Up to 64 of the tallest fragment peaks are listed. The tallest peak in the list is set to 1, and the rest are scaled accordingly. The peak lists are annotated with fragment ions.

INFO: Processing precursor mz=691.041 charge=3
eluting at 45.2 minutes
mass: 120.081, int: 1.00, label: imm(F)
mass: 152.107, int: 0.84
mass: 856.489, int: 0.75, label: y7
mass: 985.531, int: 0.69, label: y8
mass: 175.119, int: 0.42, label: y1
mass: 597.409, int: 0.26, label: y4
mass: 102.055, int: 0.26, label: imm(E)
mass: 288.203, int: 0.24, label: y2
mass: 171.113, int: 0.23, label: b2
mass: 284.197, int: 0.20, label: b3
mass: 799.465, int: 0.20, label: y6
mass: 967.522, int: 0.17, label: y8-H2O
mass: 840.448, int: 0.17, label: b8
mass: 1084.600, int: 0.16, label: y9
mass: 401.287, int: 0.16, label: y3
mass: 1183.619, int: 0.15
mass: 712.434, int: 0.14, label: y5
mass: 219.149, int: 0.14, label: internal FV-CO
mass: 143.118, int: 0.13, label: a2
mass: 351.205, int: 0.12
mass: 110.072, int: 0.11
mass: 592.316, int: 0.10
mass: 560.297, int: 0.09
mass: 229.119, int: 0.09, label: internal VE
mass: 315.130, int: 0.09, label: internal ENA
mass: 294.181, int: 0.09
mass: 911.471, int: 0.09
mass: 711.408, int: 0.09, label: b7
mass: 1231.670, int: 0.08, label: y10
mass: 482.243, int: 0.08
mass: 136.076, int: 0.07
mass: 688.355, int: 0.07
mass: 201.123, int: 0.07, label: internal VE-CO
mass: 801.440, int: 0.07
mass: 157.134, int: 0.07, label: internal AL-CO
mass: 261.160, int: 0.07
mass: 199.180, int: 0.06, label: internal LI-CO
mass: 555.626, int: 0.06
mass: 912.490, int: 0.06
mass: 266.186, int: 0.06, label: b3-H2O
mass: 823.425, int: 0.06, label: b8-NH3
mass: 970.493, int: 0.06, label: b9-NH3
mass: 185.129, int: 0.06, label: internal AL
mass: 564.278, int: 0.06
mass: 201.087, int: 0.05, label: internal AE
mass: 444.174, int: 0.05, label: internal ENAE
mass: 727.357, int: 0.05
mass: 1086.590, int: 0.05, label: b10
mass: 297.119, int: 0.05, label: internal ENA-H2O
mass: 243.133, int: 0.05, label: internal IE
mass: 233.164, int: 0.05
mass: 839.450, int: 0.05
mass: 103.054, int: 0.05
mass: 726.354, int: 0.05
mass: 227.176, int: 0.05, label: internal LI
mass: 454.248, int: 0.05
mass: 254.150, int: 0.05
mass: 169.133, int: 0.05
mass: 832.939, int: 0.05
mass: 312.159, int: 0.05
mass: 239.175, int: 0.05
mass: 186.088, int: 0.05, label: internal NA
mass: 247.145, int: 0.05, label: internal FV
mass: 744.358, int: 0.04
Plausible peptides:
1) VALIENAEFVEGSDK[+68.0262]LLR, secure
Modified residues: crotonylation on K15 | Matched intensity: 71% | Cleavages seen: 13 of 17 | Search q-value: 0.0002 | Observed mass: 2070.101 Da

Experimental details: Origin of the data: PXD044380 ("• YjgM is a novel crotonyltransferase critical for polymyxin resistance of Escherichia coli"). Organism of origin: Escherichia coli. Sample conditions: material: whole-cell protein; genotype: wild type; extract: crotonyl-lysine peptide enrichment. The sample was digested using trypsin. The spectra come from Q Exactive, and fragmentation was by HCD.